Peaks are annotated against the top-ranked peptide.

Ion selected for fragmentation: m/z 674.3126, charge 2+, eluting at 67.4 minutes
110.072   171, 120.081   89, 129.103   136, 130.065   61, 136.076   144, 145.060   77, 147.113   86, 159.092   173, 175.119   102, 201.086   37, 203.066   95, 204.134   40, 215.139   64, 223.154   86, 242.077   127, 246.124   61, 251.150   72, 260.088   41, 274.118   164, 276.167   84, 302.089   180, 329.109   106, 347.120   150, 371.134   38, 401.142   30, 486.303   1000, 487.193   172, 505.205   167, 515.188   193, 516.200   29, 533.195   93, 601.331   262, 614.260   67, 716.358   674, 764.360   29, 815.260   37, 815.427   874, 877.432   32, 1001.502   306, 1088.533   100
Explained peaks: y(1)+ +R 175.119, y(2)+ +T 276.167, y(4)+ +PI 486.303, y(5)+ +D 601.331, y(6)+ +D 716.358, y(7)+ +V 815.427, y(8)+ +W 1001.502, y(9)+ +S 1088.533, b(2)+ +GS 145.060, b(3)+ +D 260.088, b(4)+ +S 347.120, b(5)+ +W 533.195, b(3)-H2O+ 242.077, b(4)-H2O+ 329.109, b(5)-H2O+ 515.188, b(6)-H2O+ 614.260, a(5)+ 505.205, int(SD) 203.066, int(IT) 215.139, int(SW-CO) 246.124, int(SW) 274.118, Imm-W 159.092
Assignment: GSDSWVDDPITR
How sure: 99%
Other contenders: none close
PTMs: none; Formula: C57H86N16O22; Calculated mass: 1346.6103 Da; Matched intensity: 77%; Observed mass: 1346.611 Da; Stretches of unproven order: G1-S2, P9-I10

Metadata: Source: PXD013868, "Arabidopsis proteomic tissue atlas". Sample source (organism): Arabidopsis thaliana. The sample: strain: Columbia-0; genotype: wild type. Digest: trypsin. Instrument: Q Exactive HF, HCD.